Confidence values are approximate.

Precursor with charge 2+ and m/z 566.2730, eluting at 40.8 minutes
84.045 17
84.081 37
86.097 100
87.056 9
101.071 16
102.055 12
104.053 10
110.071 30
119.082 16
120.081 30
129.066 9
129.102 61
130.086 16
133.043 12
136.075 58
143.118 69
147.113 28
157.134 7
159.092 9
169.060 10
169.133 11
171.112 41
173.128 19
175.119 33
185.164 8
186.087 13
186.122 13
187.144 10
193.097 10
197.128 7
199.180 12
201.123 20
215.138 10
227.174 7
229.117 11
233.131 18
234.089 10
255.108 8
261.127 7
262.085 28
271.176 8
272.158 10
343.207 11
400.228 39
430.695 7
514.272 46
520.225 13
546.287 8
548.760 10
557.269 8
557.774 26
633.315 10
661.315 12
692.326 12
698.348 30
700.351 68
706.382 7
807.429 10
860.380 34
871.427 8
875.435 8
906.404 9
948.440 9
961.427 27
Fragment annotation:
m/z 175.119: y1 +R
m/z 343.207: y3 +PA
m/z 400.228: y4 +G
m/z 514.272: y5 +N
m/z 700.351: y6 +W
m/z 860.380: y7 +C[+57.0215]
m/z 430.695: y7++
m/z 961.427: y8 +T
m/z 171.112: b2 +GL
m/z 272.158: b3 +T
m/z 143.118: a2
m/z 557.269: prec-H2O++
m/z 86.097: imm(L/I)
m/z 87.056: imm(N)
m/z 133.043: imm(C(cam))
m/z 159.092: imm(W)
Leading candidate: GLTC[+57.0215]WNGPAR
Estimated confidence: near certain
Not ruled out: none close
Formula: C48H74N16O14S
Precursor mass error: +2.1 ppm
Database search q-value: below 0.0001
From protein: Glucosidase 2 subunit beta (A0A7M7H643)
Residues: 483-492
Measured neutral mass: 1130.531 Da

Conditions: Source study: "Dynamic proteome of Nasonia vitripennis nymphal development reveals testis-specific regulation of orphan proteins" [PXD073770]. The material is from Nasonia vitripennis. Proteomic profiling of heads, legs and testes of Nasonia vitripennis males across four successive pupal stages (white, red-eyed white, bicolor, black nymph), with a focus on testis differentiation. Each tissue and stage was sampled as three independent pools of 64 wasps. Enzymatic digestion was performed using trypsin. Tandem mass spectra were obtained on Q Exactive HF.